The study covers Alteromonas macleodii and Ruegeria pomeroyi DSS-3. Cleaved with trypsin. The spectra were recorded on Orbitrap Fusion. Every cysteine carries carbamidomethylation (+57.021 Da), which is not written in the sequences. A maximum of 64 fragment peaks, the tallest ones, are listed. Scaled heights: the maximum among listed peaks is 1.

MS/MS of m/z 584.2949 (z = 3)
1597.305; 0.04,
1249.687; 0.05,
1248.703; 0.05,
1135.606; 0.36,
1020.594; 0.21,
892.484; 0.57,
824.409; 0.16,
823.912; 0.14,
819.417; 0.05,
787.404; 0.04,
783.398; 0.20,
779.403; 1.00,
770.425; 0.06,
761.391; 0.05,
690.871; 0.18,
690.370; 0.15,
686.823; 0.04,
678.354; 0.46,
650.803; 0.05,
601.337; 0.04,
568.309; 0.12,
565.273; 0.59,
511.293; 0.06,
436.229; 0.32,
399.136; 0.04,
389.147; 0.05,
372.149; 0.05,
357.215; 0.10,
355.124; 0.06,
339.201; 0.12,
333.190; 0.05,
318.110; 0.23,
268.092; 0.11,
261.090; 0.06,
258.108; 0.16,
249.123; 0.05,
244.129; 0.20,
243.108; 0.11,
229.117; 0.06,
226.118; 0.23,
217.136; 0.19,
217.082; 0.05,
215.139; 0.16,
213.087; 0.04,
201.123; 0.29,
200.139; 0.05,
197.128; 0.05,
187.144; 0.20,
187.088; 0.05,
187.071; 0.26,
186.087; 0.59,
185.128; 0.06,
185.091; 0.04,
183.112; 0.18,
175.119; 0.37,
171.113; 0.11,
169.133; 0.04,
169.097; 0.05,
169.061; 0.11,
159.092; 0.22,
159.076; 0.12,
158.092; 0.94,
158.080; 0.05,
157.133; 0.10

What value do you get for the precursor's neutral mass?
(m/z − 1.00728) × 3 = 1749.863 Da.

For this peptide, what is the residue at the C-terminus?
Arginine, i.e. R.

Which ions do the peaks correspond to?
175.119 (y1); 436.229 (y3); 565.273 (y4); 678.354 (y5); 779.403 (y6); 892.484 (y7); 1020.594 (y8); 1135.606 (y9); 568.309 (y9(2+)); 1248.703 (y10); 690.370 (y11(2+)); 783.398 (y13(2+)); 186.087 (b2); 243.108 (b3); 372.149 (b4); 761.391 (y6-H2O); 169.061 (b2-NH3); 355.124 (b4-NH3); 158.092 (a2); 159.076 (int. GE-CO); 187.071 (int. GE); 187.144 (int. LT-CO); 197.128 (int. LT-H2O); 201.123 (int. ID-CO); 215.139 (int. LT); 229.117 (int. ID); 244.129 (int. DK); 258.108 (int. AGE); 261.090 (int. EM); 318.110 (int. GEM); 357.215 (int. IDK); 389.147 (int. AGEM); 187.088 (b2 13C); 690.871 (y11(2+) 13C)

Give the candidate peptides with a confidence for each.
1. NAGEMIDKLTIEFNR | secure, 99%

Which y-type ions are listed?
y1, y3, y4, y5, y6, y7, y8, y9, y10, y11 and y13.

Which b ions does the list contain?
b2, b3 and b4.

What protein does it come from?
ATP synthase gamma chain (atpG, Q5LNP0, Ruegeria pomeroyi), residues 257 to 271.

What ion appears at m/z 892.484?
The signal at m/z 892.484 corresponds to y7, namely the last 7 residues (LTIEFNR), charge 1+.